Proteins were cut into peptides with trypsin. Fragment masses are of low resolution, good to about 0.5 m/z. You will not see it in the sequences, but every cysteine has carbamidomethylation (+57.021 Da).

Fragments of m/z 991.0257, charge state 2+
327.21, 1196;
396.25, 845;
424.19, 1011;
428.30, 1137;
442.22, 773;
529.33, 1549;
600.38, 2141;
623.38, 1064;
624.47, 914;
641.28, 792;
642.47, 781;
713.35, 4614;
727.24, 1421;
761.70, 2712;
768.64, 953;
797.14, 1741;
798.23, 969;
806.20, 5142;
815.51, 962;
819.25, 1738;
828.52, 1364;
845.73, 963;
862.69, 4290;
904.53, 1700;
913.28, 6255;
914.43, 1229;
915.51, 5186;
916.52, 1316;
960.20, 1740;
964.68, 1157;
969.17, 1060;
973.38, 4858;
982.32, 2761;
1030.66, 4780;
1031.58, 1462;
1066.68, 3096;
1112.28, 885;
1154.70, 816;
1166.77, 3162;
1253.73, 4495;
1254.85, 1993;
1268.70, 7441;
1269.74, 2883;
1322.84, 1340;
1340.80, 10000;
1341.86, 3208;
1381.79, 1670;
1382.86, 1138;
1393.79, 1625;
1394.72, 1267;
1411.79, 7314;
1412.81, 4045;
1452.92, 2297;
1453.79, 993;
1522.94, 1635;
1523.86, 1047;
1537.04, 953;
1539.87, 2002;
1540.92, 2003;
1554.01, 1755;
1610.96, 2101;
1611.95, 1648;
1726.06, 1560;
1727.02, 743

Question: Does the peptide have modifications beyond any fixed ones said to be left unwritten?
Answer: Yes. Modification entry: a heavy SILAC label on K10 and a heavy SILAC label on K20.

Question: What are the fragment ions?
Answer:
327.21,y3 +ATK[Label:13C(6)15N(2)]
428.30,y4 +T
529.33,y5 +T
600.38,y6 +A
713.35,y7 +I
828.52,y8 +D
915.51,y9 +S
1030.66,y10 +D
1166.77,y11 +K[Label:13C(6)15N(2)]
1253.73,y12 +S
1340.80,y13 +S
1411.79,y14 +A
1539.87,y15 +Q
1610.96,y16 +A
806.20,y16^2
862.69,y17^2 +L
913.28,y18^2 +T
442.22,b5
641.28,b7 +QA
815.51,b9 +SS
1066.68,b11 +K[Label:13C(6)15N(2)]D
1268.70,b13 +SD
1381.79,b14 +I
1452.92,b15 +A
727.24,b15^2
1554.01,b16 +T
1726.06,b18 +TA
1322.84,y13-H2O
1393.79,y14-H2O
1522.94,y15-NH3
761.70,y15-H2O^2
424.19,b5-H2O
623.38,b7-H2O
982.32,precursor-H2O^2
916.52,y9 isotope
1031.58,y10 isotope
1254.85,y12 isotope
1269.74,b13 isotope
1341.86,y13 isotope
1382.86,b14 isotope
1394.72,y14-H2O isotope
1412.81,y14 isotope
1453.79,b15 isotope
1523.86,y15-NH3 isotope
1540.92,y15 isotope
1611.95,y16 isotope
1727.02,b18 isotope

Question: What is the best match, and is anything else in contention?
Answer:
  GVTLAQASSK[Label:13C(6)15N(2)]DSDIATTATK[Label:13C(6)15N(2)], confident

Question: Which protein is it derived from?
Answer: Large ribosomal subunit protein uL18 (rplR, A6QJ76), residues 50 to 69.